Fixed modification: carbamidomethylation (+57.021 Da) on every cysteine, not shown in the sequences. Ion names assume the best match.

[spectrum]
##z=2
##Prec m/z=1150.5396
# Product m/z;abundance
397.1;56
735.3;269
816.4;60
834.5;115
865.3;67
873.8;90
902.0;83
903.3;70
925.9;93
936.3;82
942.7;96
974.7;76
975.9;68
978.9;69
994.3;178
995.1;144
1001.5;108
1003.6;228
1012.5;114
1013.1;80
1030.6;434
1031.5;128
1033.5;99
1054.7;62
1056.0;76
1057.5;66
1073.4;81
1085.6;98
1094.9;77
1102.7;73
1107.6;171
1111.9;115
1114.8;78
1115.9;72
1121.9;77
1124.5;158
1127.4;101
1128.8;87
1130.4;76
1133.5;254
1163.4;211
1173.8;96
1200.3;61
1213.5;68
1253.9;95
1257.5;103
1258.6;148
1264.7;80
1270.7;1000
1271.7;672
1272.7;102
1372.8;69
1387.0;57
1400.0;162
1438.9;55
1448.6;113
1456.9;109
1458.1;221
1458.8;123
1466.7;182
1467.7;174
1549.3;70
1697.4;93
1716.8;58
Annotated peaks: 735.3 -> y5 | 834.5 -> y6 | 1173.8 -> y9 | 1270.7 -> y10 | 1400.0 -> y11 | 1456.9 -> y12 | 1030.6 -> b9 | 1127.4 -> b10 | 1466.7 -> b13 | 1438.9 -> y12-H2O | 1012.5 -> b9-H2O | 1448.6 -> b13-H2O | 1031.5 -> b9 isotope | 1271.7 -> y10 isotope | 1467.7 -> b13 isotope
Potential peptides:
1. MFEESGYGEPPEIVFWNLR (highly likely)
Molecular formula: C107H150N24O31S; Theoretical neutral mass: 2299.0620 Da; Explained intensity: 43%; Backbone bonds with an ion: 6 of 18; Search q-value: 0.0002; Protein: Uncharacterized protein (KP509_02G069000, A0A8T2V6X2); Position in protein: 558-576; Protein's organism: Ceratopteris richardii; Order taken from the database: M1-Y7, P11-I13, F15-R19

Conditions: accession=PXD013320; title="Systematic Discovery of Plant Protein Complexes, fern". Source species: Ceratopteris richardii. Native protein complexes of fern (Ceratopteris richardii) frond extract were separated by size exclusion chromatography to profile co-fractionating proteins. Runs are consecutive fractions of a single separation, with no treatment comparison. The sample: run type: fraction series; material: frond extract; extract: native extract, size exclusion chromatography. The peptides result from digestion with trypsin. MS instrument: Orbitrap Fusion. Low-resolution MS/MS; allow 0.5 m/z on fragment masses.